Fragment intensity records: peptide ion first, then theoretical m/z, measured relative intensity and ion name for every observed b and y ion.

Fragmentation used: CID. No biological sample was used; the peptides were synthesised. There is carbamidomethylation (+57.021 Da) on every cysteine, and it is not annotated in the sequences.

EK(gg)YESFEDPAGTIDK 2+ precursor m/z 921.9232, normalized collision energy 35
262.140	10	y2
372.188	60	b2
375.224	50	y3
476.271	30	y4
533.293	100	y5
535.251	80	b3
604.330	20	y6
664.294	30	b4
684.291	10	b11++
701.383	999	y7
734.815	20	b12++
751.326	30	b5
816.410	310	y8
857.402	70	y14++
898.394	50	b6
945.452	210	y9
1027.437	60	b7
1092.521	230	y10
1142.464	260	b8
1179.553	440	y11
1308.595	220	y12
1310.554	30	b10
1367.575	10	b11
1468.623	30	b12
1471.659	340	y13
1581.707	20	b13
1696.734	30	b14

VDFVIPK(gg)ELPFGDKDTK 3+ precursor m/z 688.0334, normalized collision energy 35
215.103	40	b2
248.160	100	y2
362.171	190	b3
363.187	40	y3
454.230	60	y8++
457.261	20	b7++
461.239	140	b4
491.282	30	y4
510.772	70	y9++
574.324	160	b5
575.293	50	y10++
606.309	10	y5
663.331	30	y6
671.376	30	b6
696.362	10	y11++
744.888	999	y12++
786.409	10	b13++
801.430	609	y13++
810.399	10	y7
850.456	270	b14++
907.452	220	y8
924.499	370	y15++
982.012	180	y16++
1042.557	20	b8
1155.641	10	b9

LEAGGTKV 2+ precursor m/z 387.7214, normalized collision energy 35
118.086	30	y1
243.134	539	b2
314.171	90	b3
329.182	90	b7++
371.193	20	b4
404.250	30	y4
461.272	150	y5
529.262	20	b6
532.309	999	y6
657.357	200	b7
661.352	50	y7

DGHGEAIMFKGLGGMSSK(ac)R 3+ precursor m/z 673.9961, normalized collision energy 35
284.112	38	b6++
310.115	139	b3
325.668	25	y5++
340.654	25	b7++
345.224	51	y2
367.136	89	b4
382.690	38	y7++
406.174	13	b8++
432.257	101	y3
439.232	51	y8++
467.742	139	y9++
496.179	164	b5
519.289	240	y4
531.790	164	y10++
543.755	126	b10++
567.216	202	b6
572.266	190	b11++
605.324	265	y11++
628.808	190	b12++
650.329	228	y5
657.319	202	b13++
680.300	139	b7
685.830	38	b14++
707.350	291	y6
727.386	265	y13++
751.350	101	b15++
762.905	228	y14++
764.372	734	y7
794.866	63	b16++
811.340	291	b8
827.426	215	y15++
838.382	63	b17++
855.937	999	y16++
877.456	177	y8
923.435	63	b18++
924.466	25	y17++
934.477	734	y9
958.409	329	b9
1062.572	76	y10
1086.504	89	b10
1143.525	25	b11
1209.641	25	y11
1340.681	13	y12

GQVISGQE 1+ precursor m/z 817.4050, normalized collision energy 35
276.119	30	y2
285.156	190	b3
333.140	30	y3
398.240	250	b4
420.173	320	y4
485.272	350	b5
533.257	539	y5
542.293	230	b6
632.325	310	y6
670.352	999	b7

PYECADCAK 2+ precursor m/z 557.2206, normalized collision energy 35
218.150	10	y2
261.123	250	b2
362.641	10	y6++
378.181	200	y3
390.166	180	b3
427.163	10	y7++
493.208	100	y4
508.694	60	y8++
550.197	60	b4
564.245	60	y5
621.234	40	b5
724.275	440	y6
736.261	180	b6
853.318	999	y7
896.291	20	b7
967.328	40	b8
1016.381	220	y8

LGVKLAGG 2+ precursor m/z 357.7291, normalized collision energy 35
133.061	160	y2
171.113	420	b2
204.098	50	y3
270.181	120	b3
272.676	90	y6++
291.702	30	b6++
301.187	40	y7++
317.182	50	y4
320.213	110	b7++
398.276	40	b4
445.277	500	y5
511.360	70	b5
544.345	979	y6
582.397	380	b6
601.367	999	y7
639.419	120	b7

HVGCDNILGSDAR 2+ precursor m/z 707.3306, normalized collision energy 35
237.135	150	b2
246.156	260	y2
448.215	10	y4
454.187	10	b4
505.237	150	y5
569.214	140	b5
618.321	160	y6
638.801	110	y12++
683.257	20	b6
731.405	30	y7
796.341	130	b7
845.448	210	y8
909.425	130	b8
960.474	60	y9
966.446	20	b9
1053.478	20	b10
1120.505	60	y10
1168.505	559	b11
1177.527	999	y11
1239.542	30	b12
1276.595	120	y12